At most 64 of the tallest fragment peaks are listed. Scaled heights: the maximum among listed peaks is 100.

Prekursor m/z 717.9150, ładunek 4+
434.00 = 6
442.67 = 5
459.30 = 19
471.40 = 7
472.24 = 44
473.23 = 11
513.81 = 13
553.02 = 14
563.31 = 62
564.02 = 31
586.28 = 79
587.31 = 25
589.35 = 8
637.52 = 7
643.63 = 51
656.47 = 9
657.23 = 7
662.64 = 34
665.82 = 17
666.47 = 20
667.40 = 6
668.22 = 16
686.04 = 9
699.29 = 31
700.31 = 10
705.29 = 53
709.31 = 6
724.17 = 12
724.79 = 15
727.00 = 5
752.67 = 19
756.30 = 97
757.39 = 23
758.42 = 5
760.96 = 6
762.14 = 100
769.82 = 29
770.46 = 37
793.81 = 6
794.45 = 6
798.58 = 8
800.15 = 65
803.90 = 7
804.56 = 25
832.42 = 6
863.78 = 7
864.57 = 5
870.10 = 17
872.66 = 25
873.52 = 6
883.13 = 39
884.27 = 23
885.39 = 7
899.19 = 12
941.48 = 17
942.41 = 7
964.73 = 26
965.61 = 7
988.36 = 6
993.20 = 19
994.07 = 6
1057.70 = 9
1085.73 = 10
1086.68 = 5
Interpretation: TK(+229.16)PIVK(+229.16)PQTSPEYGQGINPISR (99%)
Modified residues: a TMT 6/10/11-plex tag on K2 and a TMT 6/10/11-plex tag on K6
Molecular formula: C123[13C]8H216N32[15N]2O37
Intensity explained: 60%
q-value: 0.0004
Residues the ladder does not order: T1-K2, P3-K6, P7-T9, P11-E12, P19-I20, S21-R22
Identified fragments: 442.67 y8++; 459.30 b2; 471.40 y9++; 472.24 y4; 473.23 y4 isotope; 553.02 y10++; 563.31 b6++; 586.28 y5; 587.31 y5 isotope; 643.63 b13+++; 662.64 b14+++; 665.82 y12++; 699.29 y6; 700.31 y6 isotope; 705.29 b15+++; 709.31 y13++; 724.17 b16+++; 756.30 y7; 757.39 y7 isotope; 770.46 b10++; 870.10 b20+++; 872.66 y16++; 883.13 b12++; 941.48 y9; 942.41 y9 isotope; 964.73 b13++; 993.20 b14++; 1085.73 b16++

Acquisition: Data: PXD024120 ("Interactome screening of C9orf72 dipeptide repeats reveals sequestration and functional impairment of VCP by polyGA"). This sample is of Homo sapiens origin. The sample: strain: HEK293T; material: cells; extract: streptavidin pull-down of biotinylated proteins; mixed conditions: BioID2 alone, BioID2-polyGP, -polyGA, -polyPA, -polyGR, -polyPR, pools. Digestion: trypsin. Mass spectrometer: Orbitrap Fusion Lumos. Fragmentation method: CID. Fragment m/z values are accurate only to about 0.5.